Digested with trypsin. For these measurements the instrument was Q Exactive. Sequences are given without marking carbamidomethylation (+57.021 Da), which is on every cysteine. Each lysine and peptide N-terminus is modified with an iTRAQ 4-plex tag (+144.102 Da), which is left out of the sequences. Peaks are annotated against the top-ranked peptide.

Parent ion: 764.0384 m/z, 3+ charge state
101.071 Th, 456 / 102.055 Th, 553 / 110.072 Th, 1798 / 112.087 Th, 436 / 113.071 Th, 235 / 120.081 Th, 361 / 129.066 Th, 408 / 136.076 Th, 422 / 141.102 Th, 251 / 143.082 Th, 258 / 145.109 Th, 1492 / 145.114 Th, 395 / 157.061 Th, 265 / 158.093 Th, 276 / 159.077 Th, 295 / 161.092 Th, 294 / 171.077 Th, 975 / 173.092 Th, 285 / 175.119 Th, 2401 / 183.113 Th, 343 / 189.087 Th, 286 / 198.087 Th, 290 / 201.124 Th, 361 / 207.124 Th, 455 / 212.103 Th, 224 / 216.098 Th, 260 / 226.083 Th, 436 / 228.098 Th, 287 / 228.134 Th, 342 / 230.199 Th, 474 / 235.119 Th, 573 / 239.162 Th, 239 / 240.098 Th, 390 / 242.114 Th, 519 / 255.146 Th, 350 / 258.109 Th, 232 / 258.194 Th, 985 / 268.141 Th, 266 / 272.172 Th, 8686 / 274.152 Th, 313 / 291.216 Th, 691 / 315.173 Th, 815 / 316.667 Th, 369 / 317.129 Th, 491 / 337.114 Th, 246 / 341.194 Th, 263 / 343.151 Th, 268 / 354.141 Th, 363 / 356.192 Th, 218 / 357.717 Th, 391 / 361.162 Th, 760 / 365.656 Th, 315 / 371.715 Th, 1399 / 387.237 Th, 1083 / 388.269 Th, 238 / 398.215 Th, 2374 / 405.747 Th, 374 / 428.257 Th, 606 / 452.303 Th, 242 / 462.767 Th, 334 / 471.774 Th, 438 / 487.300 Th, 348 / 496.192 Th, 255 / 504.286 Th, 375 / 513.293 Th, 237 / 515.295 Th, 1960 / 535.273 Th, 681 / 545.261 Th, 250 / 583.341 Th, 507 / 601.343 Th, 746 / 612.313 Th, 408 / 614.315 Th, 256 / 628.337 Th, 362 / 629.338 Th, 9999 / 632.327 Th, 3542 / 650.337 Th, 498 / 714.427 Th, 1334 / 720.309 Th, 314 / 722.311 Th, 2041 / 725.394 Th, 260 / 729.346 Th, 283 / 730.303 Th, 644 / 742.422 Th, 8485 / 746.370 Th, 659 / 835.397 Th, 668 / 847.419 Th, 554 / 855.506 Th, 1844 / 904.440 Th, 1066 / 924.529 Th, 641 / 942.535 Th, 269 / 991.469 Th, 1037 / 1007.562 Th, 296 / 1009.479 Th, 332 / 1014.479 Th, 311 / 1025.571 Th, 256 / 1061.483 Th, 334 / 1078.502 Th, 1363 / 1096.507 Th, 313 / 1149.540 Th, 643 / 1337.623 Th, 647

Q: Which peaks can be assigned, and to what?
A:
101.071,Q immonium
102.055,E immonium
110.072,H immonium
112.087,R-NH3 immonium
145.109,intact tag
158.093,y1-NH3
159.077,internal AS
161.092,internal ST-CO
171.077,internal ST-H2O
173.092,internal TA
175.119,y1
183.113,internal IS-H2O
189.087,internal ST
198.087,internal TN-H2O
201.124,internal IS
207.124,internal PH-CO
212.103,internal NP
216.098,internal TN
228.134,internal NL
230.199,a1
235.119,internal PH
240.098,internal EQ-H2O
255.146,y2-NH3
258.109,internal EQ
258.194,b1
268.141,y5-H3PO4^2+
272.172,y2
316.667,y6-H3PO4^2+
317.129,y5^2+
341.194,y3-H3PO4
356.192,internal QNL
365.656,y6^2+
387.237,b2
398.215,y4-H3PO4
487.300,a3
496.192,y4
515.295,b3
535.273,y5-H3PO4
601.343,a4
612.313,b4-NH3
629.338,b4
632.327,y6-H3PO4
714.427,a5
725.394,b5-NH3
730.303,y6
742.422,b5
746.370,y7-H3PO4
847.419,y8-H3PO4
855.506,b6
904.440,y9-H3PO4
924.529,b7-H2O
942.535,b7
991.469,y10-H3PO4
1025.571,b8-H2O
1078.502,y11-H3PO4
1149.540,y12-H3PO4
1337.623,y14-H3PO4

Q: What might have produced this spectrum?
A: IEQNLISTASSGTNPHGS(+79.97)PR, very high

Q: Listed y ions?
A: y1, y2, y4, y5 and y6.

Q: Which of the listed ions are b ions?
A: b1, b2, b3, b4, b5, b6 and b7.